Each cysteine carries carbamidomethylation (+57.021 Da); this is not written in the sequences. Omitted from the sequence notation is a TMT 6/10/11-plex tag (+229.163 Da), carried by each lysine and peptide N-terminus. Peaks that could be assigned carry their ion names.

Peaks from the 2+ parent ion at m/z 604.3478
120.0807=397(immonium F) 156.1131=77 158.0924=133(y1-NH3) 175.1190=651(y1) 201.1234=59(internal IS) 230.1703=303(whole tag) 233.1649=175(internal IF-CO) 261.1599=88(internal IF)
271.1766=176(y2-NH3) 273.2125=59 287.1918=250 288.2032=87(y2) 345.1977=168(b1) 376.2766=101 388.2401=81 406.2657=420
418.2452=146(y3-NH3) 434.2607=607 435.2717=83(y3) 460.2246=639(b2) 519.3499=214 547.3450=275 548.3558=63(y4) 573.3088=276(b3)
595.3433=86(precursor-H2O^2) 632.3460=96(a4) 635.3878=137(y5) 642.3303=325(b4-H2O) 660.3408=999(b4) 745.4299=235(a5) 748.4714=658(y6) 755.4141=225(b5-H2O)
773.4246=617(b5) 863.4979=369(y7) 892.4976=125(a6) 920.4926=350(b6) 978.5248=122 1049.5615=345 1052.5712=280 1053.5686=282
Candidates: {"DDISIFLR": "high"}
Modified residues: only the fixed ones | Molecular formula: C52[13C]4H91N12[15N]O16 | Matched intensity: 71% | Backbone bonds with an ion: 7 of 7 | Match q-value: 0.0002 | Observed mass: 1206.681 Da

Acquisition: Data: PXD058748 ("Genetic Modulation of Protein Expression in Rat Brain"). This sample is of Rattus norvegicus origin. Recorded for this sample: material: whole brain. The protease here was trypsin. Instrument used: Orbitrap Fusion. Fragmentation used: HCD.